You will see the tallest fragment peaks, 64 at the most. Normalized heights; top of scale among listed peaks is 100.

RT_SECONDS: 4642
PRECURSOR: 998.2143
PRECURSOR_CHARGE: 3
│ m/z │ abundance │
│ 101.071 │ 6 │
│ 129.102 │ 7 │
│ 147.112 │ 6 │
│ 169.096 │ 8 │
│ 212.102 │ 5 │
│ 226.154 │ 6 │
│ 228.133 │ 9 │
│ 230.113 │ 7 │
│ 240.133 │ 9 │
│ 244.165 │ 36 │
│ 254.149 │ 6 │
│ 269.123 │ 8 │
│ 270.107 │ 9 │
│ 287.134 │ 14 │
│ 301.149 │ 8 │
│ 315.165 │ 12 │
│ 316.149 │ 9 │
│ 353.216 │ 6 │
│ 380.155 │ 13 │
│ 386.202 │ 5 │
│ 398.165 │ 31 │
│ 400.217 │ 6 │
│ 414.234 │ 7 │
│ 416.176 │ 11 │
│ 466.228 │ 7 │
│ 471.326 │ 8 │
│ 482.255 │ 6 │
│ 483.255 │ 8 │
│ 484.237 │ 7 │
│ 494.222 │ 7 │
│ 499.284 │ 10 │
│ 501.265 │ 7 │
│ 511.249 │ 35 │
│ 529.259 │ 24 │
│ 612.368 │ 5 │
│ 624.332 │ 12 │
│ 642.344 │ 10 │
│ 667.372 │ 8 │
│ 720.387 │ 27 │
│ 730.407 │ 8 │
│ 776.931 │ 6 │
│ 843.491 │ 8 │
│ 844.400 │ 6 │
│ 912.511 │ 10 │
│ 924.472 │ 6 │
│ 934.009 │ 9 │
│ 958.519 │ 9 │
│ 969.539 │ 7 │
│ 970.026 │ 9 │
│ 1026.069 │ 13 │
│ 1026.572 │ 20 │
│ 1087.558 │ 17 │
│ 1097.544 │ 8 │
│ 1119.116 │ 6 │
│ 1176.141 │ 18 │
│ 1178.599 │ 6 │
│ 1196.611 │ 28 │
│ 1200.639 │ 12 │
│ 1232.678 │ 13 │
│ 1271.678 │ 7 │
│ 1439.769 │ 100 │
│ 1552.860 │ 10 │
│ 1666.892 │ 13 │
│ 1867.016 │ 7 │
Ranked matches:
1) EGTQLINSVLASLNLPAAIEDLSGDKVPK 0.99
Mods: none
Error: +2.8 ppm
Cleavages seen: 18 of 28
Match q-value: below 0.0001
Protein match: Programmed cell death 6-interacting protein-like (LOC116298363, A0A6P8IB78)
Residues: 387-415
Precursor neutral mass: 2991.621 Da
Order not shown by the fragments: E1-Q4, S8-V9, L10-A11, S12-L13, P16-A17, S23-D25, K26-V27
Peaks accounted for: 101.071 is Q immonium | 129.102 is y1-H2O | 147.112 is y1 | 169.096 is int. PA | 212.102 is int. TQ-H2O | 226.154 is y2-H2O | 228.133 is int. IN | 230.113 is int. TQ | 240.133 is int. PAA | 244.165 is y2 | 269.123 is int. GTQ-H2O | 270.107 is b3-H2O | 287.134 is int. GTQ | 301.149 is int. NSV | 315.165 is int. INS | 316.149 is int. DLS | 353.216 is int. LPAA | 386.202 is int. ASLN | 398.165 is b4-H2O | 400.217 is int. GTQL | 414.234 is int. INSV | 416.176 is b4 | 471.326 is y4 | 501.265 is a5 | 511.249 is b5-H2O | 529.259 is b5 | 624.332 is b6-H2O | 642.344 is b6 | 720.387 is y14++ | 730.407 is y7 | 776.931 is y15++ | 843.491 is y8 | 924.472 is b9-H2O | 934.009 is y18++ | 958.519 is y9 | 1026.069 is y20++ | 1026.572 is y20++ isotope | 1087.558 is y10 | 1119.116 is y22++ | 1176.141 is y23++ | 1196.611 is b12-NH3 | 1200.639 is y11 | 1232.678 is y24++ | 1271.678 is y12 | 1439.769 is y14 | 1552.860 is y15 | 1666.892 is y16 | 1867.016 is y18

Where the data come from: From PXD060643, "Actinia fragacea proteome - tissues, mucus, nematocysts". The sample was prepared from Actinia fragacea. Sample conditions: material: nematocysts; extract: SDT buffer protein extract, trypsin digest. Protein cleavage by trypsin. Recorded on Q Exactive HF.